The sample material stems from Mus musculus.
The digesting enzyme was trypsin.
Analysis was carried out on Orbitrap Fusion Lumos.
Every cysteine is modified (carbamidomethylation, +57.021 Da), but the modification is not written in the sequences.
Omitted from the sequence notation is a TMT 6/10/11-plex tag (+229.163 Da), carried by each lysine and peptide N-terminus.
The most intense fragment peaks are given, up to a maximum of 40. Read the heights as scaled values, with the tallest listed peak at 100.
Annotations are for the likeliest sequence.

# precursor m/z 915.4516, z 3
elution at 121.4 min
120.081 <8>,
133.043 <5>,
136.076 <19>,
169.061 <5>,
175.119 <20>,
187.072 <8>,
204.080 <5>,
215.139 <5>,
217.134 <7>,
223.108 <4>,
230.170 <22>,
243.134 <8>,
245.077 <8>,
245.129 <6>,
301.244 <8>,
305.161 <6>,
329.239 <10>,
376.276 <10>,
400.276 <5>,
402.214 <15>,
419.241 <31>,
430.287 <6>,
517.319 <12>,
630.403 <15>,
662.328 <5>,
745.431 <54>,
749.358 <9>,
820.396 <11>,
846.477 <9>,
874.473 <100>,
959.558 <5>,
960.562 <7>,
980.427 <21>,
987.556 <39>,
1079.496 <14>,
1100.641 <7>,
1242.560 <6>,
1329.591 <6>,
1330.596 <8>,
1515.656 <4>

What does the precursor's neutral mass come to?
From (m/z − 1.00728) × 3 we get 2743.333 Da.

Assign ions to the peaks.
y1: 175.12
y3: 419.24
y5: 662.33
y6: 749.36
y7: 820.40
y8: 980.43
y9: 1079.50
y10: 1242.56
y11: 1329.59
y13: 1515.66
b1: 329.24
b2: 430.29
b3: 517.32
b4: 630.40
b5: 745.43
b6: 874.47
b7: 987.56
b8: 1100.64
y2-NH3: 305.16
y3-NH3: 402.21
a1: 301.24
a6: 846.48
a7: 959.56
EG-H2O internal: 169.06
EG internal: 187.07
EL-CO internal: 215.14
PF-CO internal: 217.13
EL internal: 243.13
DE internal: 245.08
PF internal: 245.13
imm(F): 120.08
imm(C(cam)): 133.04
imm(Y): 136.08
intact tag: 230.17
y11 iso1: 1330.60

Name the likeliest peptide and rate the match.
VTSLDELLEGESYVCASNEPFR 99%

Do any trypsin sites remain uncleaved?
It has none.

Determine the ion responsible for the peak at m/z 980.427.
The ion observed at m/z 980.427 is y8. It represents the last 8 residues (CASNEPFR), charge 1+.